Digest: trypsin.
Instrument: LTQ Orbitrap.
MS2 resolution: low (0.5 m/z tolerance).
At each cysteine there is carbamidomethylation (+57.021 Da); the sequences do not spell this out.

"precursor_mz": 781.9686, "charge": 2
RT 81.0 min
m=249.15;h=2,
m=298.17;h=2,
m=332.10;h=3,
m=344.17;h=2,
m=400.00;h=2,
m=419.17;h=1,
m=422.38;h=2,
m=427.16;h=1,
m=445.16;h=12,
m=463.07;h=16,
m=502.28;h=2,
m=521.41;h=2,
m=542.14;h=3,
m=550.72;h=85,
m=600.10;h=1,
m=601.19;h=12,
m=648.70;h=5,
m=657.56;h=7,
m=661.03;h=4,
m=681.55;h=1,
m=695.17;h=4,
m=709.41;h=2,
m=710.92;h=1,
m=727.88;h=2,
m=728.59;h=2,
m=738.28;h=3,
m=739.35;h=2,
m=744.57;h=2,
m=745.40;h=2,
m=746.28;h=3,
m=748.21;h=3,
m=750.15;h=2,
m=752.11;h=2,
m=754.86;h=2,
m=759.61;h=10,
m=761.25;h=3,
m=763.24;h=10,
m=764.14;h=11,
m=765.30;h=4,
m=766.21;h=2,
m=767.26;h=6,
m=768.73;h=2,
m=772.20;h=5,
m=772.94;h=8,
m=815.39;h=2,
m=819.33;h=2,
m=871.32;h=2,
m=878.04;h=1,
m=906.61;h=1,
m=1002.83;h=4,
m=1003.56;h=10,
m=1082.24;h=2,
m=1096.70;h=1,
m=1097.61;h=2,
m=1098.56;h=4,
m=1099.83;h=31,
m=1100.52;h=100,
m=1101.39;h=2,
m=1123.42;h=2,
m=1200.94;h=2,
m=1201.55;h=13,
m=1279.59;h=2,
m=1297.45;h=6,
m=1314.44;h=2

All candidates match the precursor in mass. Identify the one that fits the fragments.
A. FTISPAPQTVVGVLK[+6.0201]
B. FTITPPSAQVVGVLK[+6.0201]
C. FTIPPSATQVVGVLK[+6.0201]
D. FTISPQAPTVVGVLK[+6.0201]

Candidate B.

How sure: 0.99
Fragment matches: b4-H2O 445.16; b4 463.07; y10^2 502.28; b5-H2O 542.14; y11^2 550.72; y12^2 601.19; y7 748.21; prec-H2O^2 772.94; b8 815.39; y8 819.33; y10 1003.56; y11 1100.52; y11 isotope 1101.39; y12 1201.55; b13-H2O 1279.59; b13 1297.45